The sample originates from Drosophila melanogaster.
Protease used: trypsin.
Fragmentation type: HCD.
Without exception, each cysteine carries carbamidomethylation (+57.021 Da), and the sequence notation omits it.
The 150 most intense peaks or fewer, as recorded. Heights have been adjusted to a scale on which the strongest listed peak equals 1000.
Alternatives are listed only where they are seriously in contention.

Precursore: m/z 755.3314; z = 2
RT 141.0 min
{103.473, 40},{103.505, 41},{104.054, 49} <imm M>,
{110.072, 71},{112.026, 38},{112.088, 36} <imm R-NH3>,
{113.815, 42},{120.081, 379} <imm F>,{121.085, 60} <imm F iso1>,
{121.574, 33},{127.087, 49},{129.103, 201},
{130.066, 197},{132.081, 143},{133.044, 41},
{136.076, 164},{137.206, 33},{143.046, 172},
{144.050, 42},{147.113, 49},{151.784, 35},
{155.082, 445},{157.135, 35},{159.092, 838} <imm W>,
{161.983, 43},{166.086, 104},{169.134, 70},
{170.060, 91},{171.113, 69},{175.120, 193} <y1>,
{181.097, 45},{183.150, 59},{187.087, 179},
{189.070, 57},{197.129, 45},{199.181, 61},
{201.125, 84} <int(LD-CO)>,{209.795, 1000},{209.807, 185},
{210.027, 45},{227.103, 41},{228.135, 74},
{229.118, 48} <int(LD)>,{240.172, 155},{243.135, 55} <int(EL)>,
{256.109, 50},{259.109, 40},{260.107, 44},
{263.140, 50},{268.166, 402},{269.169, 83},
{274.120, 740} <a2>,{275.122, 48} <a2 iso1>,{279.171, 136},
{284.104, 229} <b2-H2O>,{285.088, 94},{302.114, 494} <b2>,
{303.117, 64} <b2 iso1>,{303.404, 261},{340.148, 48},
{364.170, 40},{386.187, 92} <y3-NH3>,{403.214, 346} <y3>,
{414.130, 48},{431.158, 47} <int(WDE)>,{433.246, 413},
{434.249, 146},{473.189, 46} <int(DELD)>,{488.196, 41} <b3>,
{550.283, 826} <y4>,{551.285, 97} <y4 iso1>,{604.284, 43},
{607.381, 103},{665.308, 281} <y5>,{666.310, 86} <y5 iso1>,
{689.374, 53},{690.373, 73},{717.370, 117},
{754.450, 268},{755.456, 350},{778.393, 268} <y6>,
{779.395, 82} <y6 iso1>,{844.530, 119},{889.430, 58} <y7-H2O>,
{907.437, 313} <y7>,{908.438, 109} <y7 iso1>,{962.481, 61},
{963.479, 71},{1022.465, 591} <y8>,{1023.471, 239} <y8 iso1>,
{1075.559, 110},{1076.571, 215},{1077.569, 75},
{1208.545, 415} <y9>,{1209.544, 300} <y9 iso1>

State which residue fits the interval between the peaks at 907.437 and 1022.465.
The match is aspartate (D): gap 115.028, residue mass 115.027.

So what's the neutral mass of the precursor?
1508.648 Da. Working: subtract the proton mass 1.00728 from the m/z, then multiply by 2.

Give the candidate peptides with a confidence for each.
- DWWDELDFPMR | high, 98%